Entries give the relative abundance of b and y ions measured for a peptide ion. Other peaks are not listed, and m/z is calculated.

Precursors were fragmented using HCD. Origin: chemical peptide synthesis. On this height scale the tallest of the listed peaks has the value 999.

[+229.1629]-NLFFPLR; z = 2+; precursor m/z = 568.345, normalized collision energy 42
175.12	999 "y1"
288.20	30 "y2"
344.21	450 "b1"
385.26	200 "y3"
457.30	539 "b2"
532.32	90 "y4"
604.37	669 "b3"
679.39	90 "y5"
751.43	380 "b4"
792.48	80 "y6"
848.49	20 "b5"
961.57	40 "b6"

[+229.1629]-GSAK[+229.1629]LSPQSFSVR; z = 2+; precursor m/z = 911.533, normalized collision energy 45
175.12	999 "y1"
274.19	150 "y2"
287.19	250 "b1"
361.22	120 "y3"
374.22	370 "b2"
445.26	380 "b3"
501.82	340 "b6^2"
508.29	100 "y4"
595.32	160 "y5"
614.38	240 "b8^2"
657.89	130 "b9^2"
802.52	460 "b4"
820.43	290 "y7"
907.46	210 "y8"
915.60	140 "b5"
1002.63	110 "b6"
1020.55	90 "y9"
1647.95	120 "b12"

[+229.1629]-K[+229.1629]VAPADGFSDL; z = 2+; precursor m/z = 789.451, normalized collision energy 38
132.10	50 "y1"
247.13	80 "y2"
334.16	30 "y3"
463.32	130 "b5^2"
520.83	999 "b6^2"
549.34	579 "b7^2"
587.43	250 "b1"
622.87	160 "b8^2"
666.39	70 "b9^2"
686.50	180 "b2"
723.90	240 "b10^2"
757.53	230 "b3"
821.37	30 "y8"
925.62	30 "b5"
1040.65	80 "b6"
1097.67	70 "b7"
1244.74	20 "b8"

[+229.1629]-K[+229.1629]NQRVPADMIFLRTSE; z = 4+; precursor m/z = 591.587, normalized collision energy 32
235.09	33 "y2"
294.22	22 "b1^2"
329.22	44 "b4^3"
376.70	22 "y6^2"
418.27	22 "b7^3"
456.61	999 "b8^3"
492.24	44 "y4"
500.29	189 "b9^3"
537.99	133 "b10^3"
587.01	33 "b11^3"
605.33	144 "y5"
624.70	11 "b12^3"
626.90	22 "b7^2"
684.41	244 "b8^2"
739.43	11 "b15^3"
749.93	178 "b9^2"
752.39	300 "y6"
806.47	55 "b10^2"
865.48	67 "y7"
880.01	11 "b11^2"
996.52	100 "y8"

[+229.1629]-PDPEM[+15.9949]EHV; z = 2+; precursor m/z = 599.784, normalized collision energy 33
255.15	460 "y2"
384.19	70 "y3"
442.25	999 "b2"
531.22	40 "y4"
539.30	20 "b3"
541.24	340 "b7^2"
668.35	210 "b4"
757.32	200 "y6"
815.38	130 "b5"
944.42	290 "b6"

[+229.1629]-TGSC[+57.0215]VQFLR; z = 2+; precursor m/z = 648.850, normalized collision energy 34
175.12	999 "y1"
288.20	90 "y2"
331.22	280 "b1"
388.24	100 "b2"
435.27	90 "y3"
475.27	100 "b3"
563.33	70 "y4"
635.30	509 "b4"
662.40	70 "y5"
734.37	450 "b5"
822.43	50 "y6"
862.43	649 "b6"
909.46	70 "y7"
966.48	330 "y8"
1009.50	330 "b7"
1122.58	220 "b8"

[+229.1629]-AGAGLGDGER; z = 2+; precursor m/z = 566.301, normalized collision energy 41
175.12	470 "y1"
301.21	160 "b1"
358.23	90 "b2"
361.18	999 "y3"
429.27	130 "b3"
486.29	330 "b4"
599.37	130 "b5"
656.39	90 "b6"
703.34	30 "y7"
771.42	330 "b7"
774.37	20 "y8"
828.44	80 "b8"
831.40	140 "y9"

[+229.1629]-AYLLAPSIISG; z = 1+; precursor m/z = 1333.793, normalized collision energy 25
301.21	20 "b1"
464.27	60 "b2"
573.32	70 "y6"
577.35	150 "b3"
644.36	30 "y7"
690.44	360 "b4"
761.48	999 "b5"
858.53	10 "b6"
945.56	50 "b7"
1058.64	140 "b8"
1171.73	170 "b9"
1258.76	60 "b10"

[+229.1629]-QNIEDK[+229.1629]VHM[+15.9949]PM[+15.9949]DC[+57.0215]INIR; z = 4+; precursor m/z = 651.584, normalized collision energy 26
175.12	59 "y1"
402.25	39 "y3"
472.27	20 "b2"
474.94	470 "b8^3"
515.33	20 "y4"
517.74	548 "y8^2"
523.95	999 "b9^3"
556.30	20 "b10^3"
591.26	157 "y9^2"
592.30	98 "y12^3"
593.85	118 "b6^2"
605.32	78 "b11^3"
630.65	59 "y13^3"
643.38	372 "b7^2"
643.66	118 "b12^3"
659.79	39 "y10^2"
675.36	118 "y5"
697.00	20 "b13^3"
711.91	548 "b8^2"
714.40	39 "b4"
734.70	20 "b14^3"
772.71	59 "b15^3"
785.43	372 "b9^2"
790.39	118 "y6"
810.41	20 "b16^3"
829.43	78 "b5"
937.42	39 "y7"
1034.48	353 "y8"

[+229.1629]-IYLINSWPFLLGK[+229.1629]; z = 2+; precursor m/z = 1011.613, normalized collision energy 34
343.25	959 "b1"
376.28	939 "y1"
433.30	450 "y2"
506.32	480 "b2"
546.38	280 "y3"
619.40	599 "b3"
659.47	200 "y4"
732.49	340 "b4"
846.53	180 "b5"
903.59	999 "y6"
933.56	260 "b6"
1089.67	130 "y7"
1119.64	120 "b7"
1176.70	150 "y8"
1290.74	150 "y9"

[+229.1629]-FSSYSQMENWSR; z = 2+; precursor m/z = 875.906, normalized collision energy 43
175.12	999 "y1"
262.15	320 "y2"
377.24	639 "b1"
448.23	230 "y3"
464.27	579 "b2"
551.30	739 "b3"
562.27	659 "y4"
691.32	100 "y5"
714.37	559 "b4"
801.40	490 "b5"
822.36	100 "y6"
929.46	589 "b6"
950.41	70 "y7"
1037.45	130 "y8"
1060.50	110 "b7"
1189.54	90 "b8"
1200.51	70 "y9"
1287.54	90 "y10"
1303.58	60 "b9"
1374.57	160 "y11"
1576.69	60 "b11"

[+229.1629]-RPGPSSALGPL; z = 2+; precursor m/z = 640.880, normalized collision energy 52
132.10	20 "y1"
229.15	999 "y2"
286.18	90 "y3"
362.72	80 "b5^2"
386.27	370 "b1"
406.23	170 "b6^2"
441.75	80 "b7^2"
540.35	20 "b3"
724.43	20 "b5"
811.46	90 "b6"
882.50	40 "b7"
995.58	20 "b8"
1052.60	10 "b9"

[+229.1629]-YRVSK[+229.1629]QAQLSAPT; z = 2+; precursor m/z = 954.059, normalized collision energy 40
217.12	699 "y2"
288.16	30 "y3"
393.23	70 "b1"
549.33	100 "b2"
610.88	200 "b6^2"
646.40	320 "b7^2"
648.40	20 "b3"
679.90	10 "y11^2"
710.43	999 "b8^2"
735.44	50 "b4"
766.97	260 "b9^2"
810.49	280 "b10^2"
846.00	40 "b11^2"
1092.69	30 "b5"
1220.75	30 "b6"
1291.79	40 "b7"
1358.78	10 "y11"
1419.85	40 "b8"
1532.93	10 "b9"
1619.96	10 "b10"
1691.00	10 "b11"